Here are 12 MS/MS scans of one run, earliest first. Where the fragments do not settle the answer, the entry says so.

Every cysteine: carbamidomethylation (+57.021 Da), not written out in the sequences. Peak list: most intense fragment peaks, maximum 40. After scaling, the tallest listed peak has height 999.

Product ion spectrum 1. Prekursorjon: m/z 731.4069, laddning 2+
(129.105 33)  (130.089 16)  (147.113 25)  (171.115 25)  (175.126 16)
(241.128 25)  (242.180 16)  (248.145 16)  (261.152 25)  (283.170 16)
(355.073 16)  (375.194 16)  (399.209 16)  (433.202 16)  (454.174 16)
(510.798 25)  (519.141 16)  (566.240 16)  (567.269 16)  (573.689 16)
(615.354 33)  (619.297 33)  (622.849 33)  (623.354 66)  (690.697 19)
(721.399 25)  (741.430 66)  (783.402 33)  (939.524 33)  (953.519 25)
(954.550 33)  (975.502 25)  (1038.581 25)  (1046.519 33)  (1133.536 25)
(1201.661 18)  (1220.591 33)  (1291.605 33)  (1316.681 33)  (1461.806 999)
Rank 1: TRIQLEPTVYNK
ID confidence: fairly confident
Neutral mass: 1460.799 Da
Order not fixed by the main ion series: T1-E6, P7-T8
Fragment matches: [(130.089, "y1-NH3"), (147.113, "y1"), (241.128, "b2-NH3"), (261.152, "y2"), (510.798, "b9-H2O^2"), (721.399, "y6"), (741.430, "b6"), (939.524, "b8"), (1038.581, "b9"), (1201.661, "b10"), (1461.806, "p")]

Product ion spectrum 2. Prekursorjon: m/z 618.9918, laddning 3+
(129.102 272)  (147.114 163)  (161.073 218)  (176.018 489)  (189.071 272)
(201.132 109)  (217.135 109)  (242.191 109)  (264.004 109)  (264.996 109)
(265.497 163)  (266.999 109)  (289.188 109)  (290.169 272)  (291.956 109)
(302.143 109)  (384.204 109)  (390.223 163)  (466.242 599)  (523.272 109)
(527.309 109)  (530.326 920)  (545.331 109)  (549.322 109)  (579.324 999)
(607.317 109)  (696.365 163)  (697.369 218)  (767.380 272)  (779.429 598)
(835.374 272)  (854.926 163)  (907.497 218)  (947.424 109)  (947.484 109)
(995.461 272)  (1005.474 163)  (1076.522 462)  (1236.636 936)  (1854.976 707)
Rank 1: RGYWGTNLGAPHSLPTK
ID confidence: fairly confident
Neutral mass: 1853.954 Da
Order not fixed by the main ion series: R1-N7, P11-H12, S13-T16
Fragment matches: [(129.102, "y1-H2O"), (147.114, "y1"), (302.143, "b5-NH3^2"), (390.223, "y7^2"), (527.309, "y5-H2O"), (545.331, "y5"), (779.429, "y7"), (835.374, "b7"), (854.926, "b16^2"), (907.497, "y9"), (1005.474, "b9"), (1076.522, "b10")]

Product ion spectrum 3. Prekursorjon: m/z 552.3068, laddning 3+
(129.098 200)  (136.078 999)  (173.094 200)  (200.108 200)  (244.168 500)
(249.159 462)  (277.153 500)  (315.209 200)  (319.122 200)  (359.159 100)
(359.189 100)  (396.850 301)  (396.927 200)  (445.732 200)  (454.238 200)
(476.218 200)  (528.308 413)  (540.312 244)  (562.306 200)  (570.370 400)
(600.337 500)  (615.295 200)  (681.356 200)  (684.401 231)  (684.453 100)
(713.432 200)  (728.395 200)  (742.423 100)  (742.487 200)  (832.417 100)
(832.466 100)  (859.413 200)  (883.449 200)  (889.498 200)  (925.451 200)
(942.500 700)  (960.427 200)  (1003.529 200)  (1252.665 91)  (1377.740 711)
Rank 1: KSAAIVNEELGALDPK
ID confidence: fairly confident
Neutral mass: 1653.899 Da
Order not fixed by the main ion series: K1-V6, G11-L13, P15-K16
Fragment matches: [(244.168, "y2"), (359.189, "y3"), (570.370, "b6"), (600.337, "y6"), (684.401, "b7"), (713.432, "y7"), (925.451, "b9-NH3"), (942.500, "b9")]

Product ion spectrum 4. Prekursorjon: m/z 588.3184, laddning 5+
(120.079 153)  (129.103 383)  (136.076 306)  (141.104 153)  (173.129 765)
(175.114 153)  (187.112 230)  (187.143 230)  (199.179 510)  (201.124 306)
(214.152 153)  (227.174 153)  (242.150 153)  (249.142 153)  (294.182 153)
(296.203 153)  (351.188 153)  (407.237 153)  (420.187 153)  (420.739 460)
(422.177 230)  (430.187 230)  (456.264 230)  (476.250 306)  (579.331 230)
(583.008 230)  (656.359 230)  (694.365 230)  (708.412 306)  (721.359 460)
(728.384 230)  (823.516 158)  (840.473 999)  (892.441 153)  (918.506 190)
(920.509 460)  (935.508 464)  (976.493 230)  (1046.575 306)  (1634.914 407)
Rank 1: LLSVDQVDAAQSGHPGAPLGLAPAAHAVFK
ID confidence: tentative
Neutral mass: 2936.556 Da
Fragment matches: [(120.079, "imm. F"), (129.103, "y1-H2O"), (199.179, "a2"), (201.124, "y5^3"), (227.174, "b2"), (242.150, "int(GLA)"), (294.182, "y2"), (420.739, "y8^2"), (456.264, "y9^2"), (656.359, "b6"), (728.384, "y23^3"), (840.473, "y8")]

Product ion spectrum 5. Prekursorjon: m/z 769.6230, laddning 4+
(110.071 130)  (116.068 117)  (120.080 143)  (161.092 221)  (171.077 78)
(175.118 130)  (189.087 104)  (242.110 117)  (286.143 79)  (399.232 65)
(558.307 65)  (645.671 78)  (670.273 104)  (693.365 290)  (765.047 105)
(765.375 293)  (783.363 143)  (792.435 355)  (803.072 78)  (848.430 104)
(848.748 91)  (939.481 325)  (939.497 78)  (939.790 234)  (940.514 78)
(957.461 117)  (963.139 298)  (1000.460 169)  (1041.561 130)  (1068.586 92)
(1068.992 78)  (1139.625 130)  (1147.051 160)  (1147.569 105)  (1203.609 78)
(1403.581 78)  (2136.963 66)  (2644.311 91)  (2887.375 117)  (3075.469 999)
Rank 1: STAGDTHLGGEDFDNRLVNHFVNEFKR
ID confidence: fairly confident
Neutral mass: 3074.463 Da
Order not fixed by the main ion series: S1-T2, A3-D5, G9-D12, F13-D14, N15-N19, N23-K26
Fragment matches: [(110.071, "imm. H"), (120.080, "imm. F"), (161.092, "a2"), (171.077, "b2-H2O"), (175.118, "y1"), (189.087, "b2"), (242.110, "b3-H2O"), (558.307, "y13^3"), (645.671, "y15^3"), (670.273, "b7"), (693.365, "y5"), (765.047, "y19^3"), (765.375, "p-NH3^4"), (783.363, "b8"), (792.435, "y6"), (848.430, "y21^3"), (939.497, "y7"), (963.139, "y25^3"), (1000.460, "b19^2"), (1068.992, "b20^2"), (1147.051, "y19^2"), (1203.609, "y20^2"), (1403.581, "b14"), (2136.963, "b20"), (2644.311, "y22"), (2887.375, "y25"), (3075.469, "p")]

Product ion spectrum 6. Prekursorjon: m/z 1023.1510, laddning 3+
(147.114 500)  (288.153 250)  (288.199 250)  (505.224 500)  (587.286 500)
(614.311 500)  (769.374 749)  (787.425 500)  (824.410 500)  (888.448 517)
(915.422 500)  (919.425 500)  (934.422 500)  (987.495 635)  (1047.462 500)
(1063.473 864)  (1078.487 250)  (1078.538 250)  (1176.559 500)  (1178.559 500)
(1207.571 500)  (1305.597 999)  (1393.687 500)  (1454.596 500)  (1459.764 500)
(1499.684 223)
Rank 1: ASNKDASITVAGSSGLSESEIEQMVNDAEK
ID confidence: fairly confident
Neutral mass: 3066.431 Da
Order not fixed by the main ion series: A1-A6, S7-T9, A11-L16, S17-S19, Q23-E29
Fragment matches: [(147.114, "y1"), (587.286, "b6"), (769.374, "b8-H2O"), (888.448, "b9"), (934.422, "y8"), (987.495, "b10"), (1063.473, "y9"), (1176.559, "y10"), (1305.597, "y11"), (1459.764, "b16")]

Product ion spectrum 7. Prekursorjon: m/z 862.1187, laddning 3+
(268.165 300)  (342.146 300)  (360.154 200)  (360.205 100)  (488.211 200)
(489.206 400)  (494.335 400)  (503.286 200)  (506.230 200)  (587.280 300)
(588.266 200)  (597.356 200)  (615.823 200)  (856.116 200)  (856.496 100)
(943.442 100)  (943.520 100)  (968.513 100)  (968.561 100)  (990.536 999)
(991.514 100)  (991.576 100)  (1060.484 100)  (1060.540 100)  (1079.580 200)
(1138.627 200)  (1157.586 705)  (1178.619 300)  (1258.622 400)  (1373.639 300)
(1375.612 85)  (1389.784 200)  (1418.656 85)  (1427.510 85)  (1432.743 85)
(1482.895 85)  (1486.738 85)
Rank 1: QTFEVPGLLIIDTPGHESFTNLR
ID confidence: fairly confident
Neutral mass: 2583.334 Da
Order not fixed by the main ion series: Q1-E4, P6-I10, P14-F19, T20-R23
Fragment matches: [(268.165, "int(PGL)"), (360.154, "b3-NH3"), (488.211, "b4-H2O"), (489.206, "b4-NH3"), (494.335, "int(PGLLI)"), (503.286, "y4"), (506.230, "b4"), (587.280, "b5-H2O"), (588.266, "b5-NH3"), (856.116, "p-H2O^3"), (968.513, "b9-NH3"), (990.536, "y18^2"), (1157.586, "y10"), (1258.622, "y11"), (1373.639, "y12"), (1486.738, "y13")]

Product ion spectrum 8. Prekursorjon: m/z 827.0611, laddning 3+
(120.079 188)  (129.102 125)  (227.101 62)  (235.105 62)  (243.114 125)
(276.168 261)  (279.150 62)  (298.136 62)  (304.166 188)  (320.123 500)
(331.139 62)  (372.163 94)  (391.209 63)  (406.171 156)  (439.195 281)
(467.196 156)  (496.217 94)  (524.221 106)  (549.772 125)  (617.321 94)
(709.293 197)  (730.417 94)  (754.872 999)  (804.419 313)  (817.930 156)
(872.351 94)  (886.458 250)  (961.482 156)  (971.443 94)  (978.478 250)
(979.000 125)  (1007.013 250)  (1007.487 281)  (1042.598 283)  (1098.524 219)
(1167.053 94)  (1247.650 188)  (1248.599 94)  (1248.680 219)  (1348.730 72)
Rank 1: FGDFGGQYVPEALHACLAELER
ID confidence: confident
Neutral mass: 2478.161 Da
Order not fixed by the main ion series: F1-D3, G6-Q7, P10-L13, A15-C16, A18-L20, E21-R22
Fragment matches: [(120.079, "imm. F"), (304.166, "y2"), (320.123, "b3"), (406.171, "int(GGQY)"), (467.196, "b4"), (524.221, "b5"), (549.772, "y9^2"), (617.321, "y5"), (709.293, "b7"), (730.417, "y6"), (754.872, "y13^2"), (804.419, "y14^2"), (872.351, "b8"), (961.482, "y8"), (971.443, "b9"), (978.478, "y17^2"), (1007.013, "y18^2"), (1098.524, "y9")]

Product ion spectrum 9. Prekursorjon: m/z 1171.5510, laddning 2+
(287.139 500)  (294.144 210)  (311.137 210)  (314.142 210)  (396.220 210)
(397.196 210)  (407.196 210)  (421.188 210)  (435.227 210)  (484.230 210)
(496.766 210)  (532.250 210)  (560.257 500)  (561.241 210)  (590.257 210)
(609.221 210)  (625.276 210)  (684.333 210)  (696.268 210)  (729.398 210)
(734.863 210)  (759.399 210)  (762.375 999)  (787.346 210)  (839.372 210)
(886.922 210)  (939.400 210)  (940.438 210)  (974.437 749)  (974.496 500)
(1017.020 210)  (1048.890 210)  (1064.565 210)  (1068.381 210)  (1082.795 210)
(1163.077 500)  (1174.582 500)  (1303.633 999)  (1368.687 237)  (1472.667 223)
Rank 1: QWVYFDSLESLPDPTEYPR
ID confidence: fairly confident
Neutral mass: 2341.087 Da
Order not fixed by the main ion series: Q1-D6, S7-L8, S10-D13, P14-E16, Y17-R19
Fragment matches: [(435.227, "y3"), (560.257, "b4-NH3"), (762.375, "y6"), (839.372, "b6"), (1174.582, "y10"), (1303.633, "y11")]

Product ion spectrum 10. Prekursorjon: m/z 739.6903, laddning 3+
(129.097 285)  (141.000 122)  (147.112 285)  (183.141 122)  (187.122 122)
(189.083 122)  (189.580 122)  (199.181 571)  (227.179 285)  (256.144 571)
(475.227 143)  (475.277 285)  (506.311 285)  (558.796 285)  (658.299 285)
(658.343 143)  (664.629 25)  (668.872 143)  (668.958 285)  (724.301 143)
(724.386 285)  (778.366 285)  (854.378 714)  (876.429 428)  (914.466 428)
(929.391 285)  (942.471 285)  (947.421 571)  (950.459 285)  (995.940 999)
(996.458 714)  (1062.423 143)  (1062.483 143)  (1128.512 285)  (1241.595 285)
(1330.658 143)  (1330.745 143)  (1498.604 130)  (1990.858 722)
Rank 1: LLPWFDGM(ox)LDADEEFFKK
ID confidence: fairly confident
Neutral mass: 2216.049 Da
Order not fixed by the main ion series: F5-M8, D10-K17
Fragment matches: [(147.112, "y1"), (199.181, "a2"), (854.378, "y14^2"), (947.421, "y15^2"), (995.940, "y16^2"), (996.458, "y8-NH3"), (1128.512, "y9"), (1241.595, "y10"), (1990.858, "y16")]

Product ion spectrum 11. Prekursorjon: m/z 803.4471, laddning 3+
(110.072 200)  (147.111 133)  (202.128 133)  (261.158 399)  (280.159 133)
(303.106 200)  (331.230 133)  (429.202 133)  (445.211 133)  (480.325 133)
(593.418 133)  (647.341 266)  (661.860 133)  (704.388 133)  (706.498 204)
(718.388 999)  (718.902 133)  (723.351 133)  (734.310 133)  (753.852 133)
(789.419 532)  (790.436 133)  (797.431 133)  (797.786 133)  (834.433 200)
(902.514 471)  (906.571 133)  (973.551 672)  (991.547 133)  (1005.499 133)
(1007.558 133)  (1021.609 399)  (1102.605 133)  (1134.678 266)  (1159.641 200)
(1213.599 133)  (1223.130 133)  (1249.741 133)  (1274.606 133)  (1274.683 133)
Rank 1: RPLLILAEDIDGEALAACILNK
ID confidence: confident
Neutral mass: 2407.319 Da
Order not fixed by the main ion series: R1-L4, A7-E8, D11-G12, A17-L20
Fragment matches: [(147.111, "y1"), (261.158, "y2"), (429.202, "int(LAED)"), (480.325, "b4"), (593.418, "b5"), (706.498, "b6"), (718.388, "y6"), (789.419, "y7"), (797.431, "p-H2O^3"), (902.514, "y8"), (906.571, "b8"), (973.551, "y9"), (1021.609, "b9"), (1102.605, "y10"), (1134.678, "b10")]

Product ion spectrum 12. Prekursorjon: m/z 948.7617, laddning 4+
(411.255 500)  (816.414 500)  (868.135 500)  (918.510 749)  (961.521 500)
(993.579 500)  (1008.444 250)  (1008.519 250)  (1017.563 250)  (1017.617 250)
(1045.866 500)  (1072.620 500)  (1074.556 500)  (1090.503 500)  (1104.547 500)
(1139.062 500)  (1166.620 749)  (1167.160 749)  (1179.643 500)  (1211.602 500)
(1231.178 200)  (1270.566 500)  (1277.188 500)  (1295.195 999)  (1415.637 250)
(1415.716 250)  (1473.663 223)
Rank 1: KPIHAEPPSFVEQSTSAEVLETGIKVVDLLAPYAR
ID confidence: tentative
Neutral mass: 3791.018 Da
Fragment matches: [(816.414, "b15-NH3^2"), (918.510, "y8"), (993.579, "y18^2"), (1017.563, "y9"), (1072.620, "y20^2"), (1074.556, "b20^2"), (1139.062, "b21^2"), (1166.620, "y22^2"), (1295.195, "y24^2")]

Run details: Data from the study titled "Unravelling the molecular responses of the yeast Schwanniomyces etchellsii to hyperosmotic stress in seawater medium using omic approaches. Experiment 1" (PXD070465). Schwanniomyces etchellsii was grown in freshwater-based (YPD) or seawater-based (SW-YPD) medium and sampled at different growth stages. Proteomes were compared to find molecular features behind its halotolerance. Sample conditions: organism: Schwanniomyces etchellsii; strain: CECT 11406; material: yeast cells. Digest: trypsin. The mass spectrometer was TripleTOF 6600+.